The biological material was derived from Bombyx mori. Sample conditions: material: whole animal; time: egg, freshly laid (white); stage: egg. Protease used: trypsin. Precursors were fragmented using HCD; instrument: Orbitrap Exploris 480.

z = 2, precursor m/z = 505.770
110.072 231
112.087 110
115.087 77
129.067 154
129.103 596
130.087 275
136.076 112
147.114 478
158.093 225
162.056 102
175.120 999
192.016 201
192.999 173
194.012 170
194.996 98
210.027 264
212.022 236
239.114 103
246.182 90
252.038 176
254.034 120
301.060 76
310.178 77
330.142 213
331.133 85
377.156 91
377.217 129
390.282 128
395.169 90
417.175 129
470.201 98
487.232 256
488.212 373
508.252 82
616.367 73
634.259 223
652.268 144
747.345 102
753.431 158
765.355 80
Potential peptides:
#1 EQHEQIVK, 99%
Chemical formula: C43H71N13O15
Calculated mass: 1009.5193 Da
Intensity explained: 37%
Bonds covered: 5 of 7
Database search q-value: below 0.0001
From protein: protein-synthesizing GTPase (eIF2g, Q684K3)
Protein positions: 200-207
Measured neutral mass: 1009.525 Da
Peaks accounted for: 110.072 -> imm. H | 129.103 -> y1-H2O | 130.087 -> y1-NH3 | 147.114 -> y1 | 246.182 -> y2 | 377.156 -> b3-H2O | 377.217 -> y6 2+ | 395.169 -> b3 | 508.252 -> int(HEQI) | 616.367 -> y5 | 634.259 -> b5-H2O | 652.268 -> b5 | 747.345 -> b6-H2O | 753.431 -> y6 | 765.355 -> b6